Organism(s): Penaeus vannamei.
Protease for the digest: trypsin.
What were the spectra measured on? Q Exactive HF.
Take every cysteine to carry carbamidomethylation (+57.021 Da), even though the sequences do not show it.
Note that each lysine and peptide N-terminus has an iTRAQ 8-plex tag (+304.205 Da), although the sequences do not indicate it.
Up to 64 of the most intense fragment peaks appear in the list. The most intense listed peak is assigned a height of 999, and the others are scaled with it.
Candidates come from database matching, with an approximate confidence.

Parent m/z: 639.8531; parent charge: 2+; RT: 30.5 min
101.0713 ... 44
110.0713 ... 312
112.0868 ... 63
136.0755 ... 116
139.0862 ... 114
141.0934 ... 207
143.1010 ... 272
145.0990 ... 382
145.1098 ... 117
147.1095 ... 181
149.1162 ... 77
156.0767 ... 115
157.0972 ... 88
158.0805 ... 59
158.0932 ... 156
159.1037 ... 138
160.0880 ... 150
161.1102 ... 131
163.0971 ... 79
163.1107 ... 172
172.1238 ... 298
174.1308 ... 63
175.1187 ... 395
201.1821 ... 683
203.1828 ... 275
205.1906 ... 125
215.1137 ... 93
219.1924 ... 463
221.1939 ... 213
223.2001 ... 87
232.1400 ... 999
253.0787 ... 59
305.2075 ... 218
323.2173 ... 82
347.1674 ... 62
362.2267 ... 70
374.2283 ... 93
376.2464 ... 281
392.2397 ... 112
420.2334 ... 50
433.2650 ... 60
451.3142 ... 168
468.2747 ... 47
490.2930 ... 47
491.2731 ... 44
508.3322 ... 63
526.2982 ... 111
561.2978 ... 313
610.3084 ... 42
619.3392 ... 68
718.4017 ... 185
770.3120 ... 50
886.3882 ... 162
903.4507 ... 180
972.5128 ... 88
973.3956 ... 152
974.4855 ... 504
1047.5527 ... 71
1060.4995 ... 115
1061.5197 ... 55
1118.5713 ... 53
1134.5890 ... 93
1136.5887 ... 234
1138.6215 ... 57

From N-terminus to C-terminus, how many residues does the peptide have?
Residue count: 10.

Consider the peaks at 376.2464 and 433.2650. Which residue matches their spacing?
For a gap of 57.0186, the match is glycine (G), with residue mass 57.0215.

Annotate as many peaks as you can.
y1 +R = 175.1187, y2 +G = 232.1400, y3 +D = 347.1674, y5 +LT = 561.2978, y9 = 903.4507, b1 +A = 376.2464, b2 +G = 433.2650, b3 +G = 490.2930, b5 +ID = 718.4017, b8 +LTD = 1047.5527, y1-NH3 = 158.0932, y2-NH3 = 215.1137, immonium R-NH3 = 112.0868

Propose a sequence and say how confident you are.
1) AGGIDLTDGR (99%)

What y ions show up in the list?
y1, y2, y3, y5 and y9.

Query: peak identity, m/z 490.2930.
m/z 490.2930, ion b3, the first 3 residues (AGG), charge 1+.

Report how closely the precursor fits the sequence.
That is an error of +2.7 ppm, since the calculated m/z is 639.8514.

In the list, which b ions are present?
b1, b2, b3, b5 and b8.